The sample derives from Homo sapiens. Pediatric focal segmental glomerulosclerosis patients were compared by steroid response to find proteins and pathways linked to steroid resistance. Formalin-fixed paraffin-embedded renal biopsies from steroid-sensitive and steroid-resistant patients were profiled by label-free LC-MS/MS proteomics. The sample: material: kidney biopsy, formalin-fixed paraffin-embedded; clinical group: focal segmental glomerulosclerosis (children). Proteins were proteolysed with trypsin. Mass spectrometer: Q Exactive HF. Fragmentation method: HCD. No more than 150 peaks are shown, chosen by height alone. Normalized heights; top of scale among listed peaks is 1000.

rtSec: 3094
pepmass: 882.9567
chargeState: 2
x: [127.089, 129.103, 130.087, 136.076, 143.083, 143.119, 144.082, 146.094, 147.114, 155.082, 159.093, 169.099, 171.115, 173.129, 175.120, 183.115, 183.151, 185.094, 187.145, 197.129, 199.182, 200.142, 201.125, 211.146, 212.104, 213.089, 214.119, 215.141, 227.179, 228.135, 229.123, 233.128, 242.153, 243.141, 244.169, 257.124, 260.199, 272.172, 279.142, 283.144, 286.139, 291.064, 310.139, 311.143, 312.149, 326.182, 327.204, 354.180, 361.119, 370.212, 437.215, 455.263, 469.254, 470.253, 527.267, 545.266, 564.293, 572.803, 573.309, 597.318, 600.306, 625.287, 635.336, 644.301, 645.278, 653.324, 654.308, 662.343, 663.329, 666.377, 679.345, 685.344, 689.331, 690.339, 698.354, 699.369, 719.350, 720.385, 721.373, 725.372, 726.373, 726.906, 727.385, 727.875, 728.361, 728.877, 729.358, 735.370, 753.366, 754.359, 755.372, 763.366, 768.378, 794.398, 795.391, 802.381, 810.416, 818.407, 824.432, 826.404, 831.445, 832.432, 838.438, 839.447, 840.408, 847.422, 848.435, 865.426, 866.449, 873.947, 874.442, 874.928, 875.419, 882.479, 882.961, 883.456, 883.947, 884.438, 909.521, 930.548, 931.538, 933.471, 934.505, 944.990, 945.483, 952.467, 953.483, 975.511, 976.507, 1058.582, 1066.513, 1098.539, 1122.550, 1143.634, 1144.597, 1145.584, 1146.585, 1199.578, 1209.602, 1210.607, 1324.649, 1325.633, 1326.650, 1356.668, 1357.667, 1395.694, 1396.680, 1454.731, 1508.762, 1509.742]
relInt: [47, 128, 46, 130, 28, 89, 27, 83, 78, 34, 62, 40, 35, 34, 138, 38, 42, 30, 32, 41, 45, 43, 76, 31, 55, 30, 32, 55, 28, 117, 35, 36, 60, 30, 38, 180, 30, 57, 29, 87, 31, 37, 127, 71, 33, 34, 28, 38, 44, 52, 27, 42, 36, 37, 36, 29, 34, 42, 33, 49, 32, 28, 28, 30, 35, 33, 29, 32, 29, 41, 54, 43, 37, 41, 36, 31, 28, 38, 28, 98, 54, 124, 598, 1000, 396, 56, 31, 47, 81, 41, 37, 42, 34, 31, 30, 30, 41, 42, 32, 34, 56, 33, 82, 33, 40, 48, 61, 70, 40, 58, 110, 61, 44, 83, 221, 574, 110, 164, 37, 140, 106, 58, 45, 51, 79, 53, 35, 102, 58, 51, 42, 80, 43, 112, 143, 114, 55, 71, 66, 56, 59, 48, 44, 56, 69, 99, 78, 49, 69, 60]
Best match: (+57.02)-AQLADSFHLQQFFR, likely
Assignments:
* 175.120 = y1
* 257.124 = b2
* 370.212 = b3
* 469.254 = y3
* 597.318 = y4
* 625.287 = b6-H2O
* 654.308 = y10-NH3^2
* 689.331 = y11-H2O^2
* 698.354 = y11^2
* 725.372 = y5
* 726.373 = y5+i
* 810.416 = y13-NH3^2
* 873.947 = prec-H2O^2
* 874.442 = prec-NH3^2
* 975.511 = y7
* 976.507 = y7+i
* 1209.602 = y9
* 1210.607 = y9+i
* 1324.649 = y10
* 1395.694 = y11
* 1508.762 = y12